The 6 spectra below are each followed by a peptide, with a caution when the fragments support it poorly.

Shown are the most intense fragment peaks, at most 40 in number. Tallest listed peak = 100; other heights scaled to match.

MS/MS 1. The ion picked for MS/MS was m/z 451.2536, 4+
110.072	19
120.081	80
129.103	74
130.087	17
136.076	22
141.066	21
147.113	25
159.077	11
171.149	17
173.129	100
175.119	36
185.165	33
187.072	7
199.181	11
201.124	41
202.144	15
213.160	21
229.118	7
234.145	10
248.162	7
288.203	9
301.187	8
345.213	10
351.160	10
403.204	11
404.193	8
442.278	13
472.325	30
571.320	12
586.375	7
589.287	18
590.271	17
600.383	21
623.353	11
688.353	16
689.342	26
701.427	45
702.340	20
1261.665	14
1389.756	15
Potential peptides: unknown

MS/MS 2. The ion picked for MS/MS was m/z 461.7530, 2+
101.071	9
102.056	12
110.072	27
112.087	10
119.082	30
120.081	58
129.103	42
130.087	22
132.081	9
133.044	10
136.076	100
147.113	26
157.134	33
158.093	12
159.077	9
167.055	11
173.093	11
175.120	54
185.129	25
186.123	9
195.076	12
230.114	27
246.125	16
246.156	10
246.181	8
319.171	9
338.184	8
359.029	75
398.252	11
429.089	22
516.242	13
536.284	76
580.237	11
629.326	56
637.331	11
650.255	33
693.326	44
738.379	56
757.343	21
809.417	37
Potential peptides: {"IATTPYTR": 0.90}
Fragment ions:
y1+	175.120
y4+	536.284
y5+	637.331
y5++	319.171
y6+	738.379
y7+	809.417
b2+	185.129
y1-NH3+	158.093
b6-H2O+	629.326
a2+	157.134
int(AT)	173.093
immonium R-NH3	112.087
immonium Y	136.076

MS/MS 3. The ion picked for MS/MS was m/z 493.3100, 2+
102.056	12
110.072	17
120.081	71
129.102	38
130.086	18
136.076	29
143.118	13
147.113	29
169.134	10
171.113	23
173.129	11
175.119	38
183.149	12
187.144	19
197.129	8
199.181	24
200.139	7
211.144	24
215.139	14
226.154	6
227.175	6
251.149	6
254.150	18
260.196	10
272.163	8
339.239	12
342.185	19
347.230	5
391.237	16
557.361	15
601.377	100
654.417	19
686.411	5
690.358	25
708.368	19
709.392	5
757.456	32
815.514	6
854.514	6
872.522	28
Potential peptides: {"IGTIPIMLK": 0.99}
Fragment ions:
y1+	147.113
y2+	260.196
y3+	391.237
y5+	601.377
y7+	815.514
y8+	872.522
b2+	171.113
b3+	272.163
y1-H2O+	129.102
y1-NH3+	130.086
y8-H2O+	854.514
b3-H2O+	254.150
a2+	143.118
int(PIM)	342.185

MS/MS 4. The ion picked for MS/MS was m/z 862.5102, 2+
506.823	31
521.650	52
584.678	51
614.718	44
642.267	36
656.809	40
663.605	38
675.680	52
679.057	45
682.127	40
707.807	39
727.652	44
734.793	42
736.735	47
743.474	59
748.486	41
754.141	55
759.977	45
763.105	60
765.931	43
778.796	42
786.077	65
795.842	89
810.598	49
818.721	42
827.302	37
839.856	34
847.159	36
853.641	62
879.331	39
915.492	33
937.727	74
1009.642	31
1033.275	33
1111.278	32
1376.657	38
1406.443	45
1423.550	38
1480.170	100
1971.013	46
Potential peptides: not identified

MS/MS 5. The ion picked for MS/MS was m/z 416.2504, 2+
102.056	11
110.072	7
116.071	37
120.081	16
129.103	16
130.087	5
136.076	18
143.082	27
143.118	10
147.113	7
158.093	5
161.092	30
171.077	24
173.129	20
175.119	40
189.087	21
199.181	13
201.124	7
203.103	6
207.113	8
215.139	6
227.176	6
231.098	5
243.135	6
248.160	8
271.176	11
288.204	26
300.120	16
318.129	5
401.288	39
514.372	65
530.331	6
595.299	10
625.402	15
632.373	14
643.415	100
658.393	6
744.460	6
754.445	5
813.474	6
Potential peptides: {"STLELLR": 0.98}
Fragment ions:
y1+	175.119
y2+	288.204
y3+	401.288
y4+	530.331
y5+	643.415
y6+	744.460
b2+	189.087
y1-NH3+	158.093
y2-NH3+	271.176
y5-H2O+	625.402
b2-H2O+	171.077
a2+	161.092
int(LL-CO)	199.181
int(TL)	215.139
int(LL)	227.176
int(LE)	243.135
immonium E	102.056

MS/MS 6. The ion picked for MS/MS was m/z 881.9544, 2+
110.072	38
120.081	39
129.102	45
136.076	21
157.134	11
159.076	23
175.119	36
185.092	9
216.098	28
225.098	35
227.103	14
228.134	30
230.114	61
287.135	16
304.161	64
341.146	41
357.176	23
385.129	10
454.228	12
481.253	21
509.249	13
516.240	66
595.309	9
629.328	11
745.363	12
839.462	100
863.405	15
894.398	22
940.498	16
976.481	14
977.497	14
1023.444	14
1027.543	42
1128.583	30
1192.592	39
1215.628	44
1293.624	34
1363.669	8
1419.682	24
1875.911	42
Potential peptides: {"SAAIGFSTSTPILPDER isolated at M+1": 0.90}
Fragment ions:
y1+	175.119
y2+	304.161
y4+	516.240
y5+	629.328
y7+	839.462
y9+	1027.543
y10+	1128.583
y11+	1215.628
b2+	159.076
b3+	230.114
y2-NH3+	287.135
immonium F	120.081

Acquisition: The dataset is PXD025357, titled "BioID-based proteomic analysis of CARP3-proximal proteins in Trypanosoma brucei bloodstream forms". This one is from Trypanosoma brucei. The digestion used trypsin. Spectrometer: Q Exactive. Charge deconvolution was applied to those fragments whose charge was readable.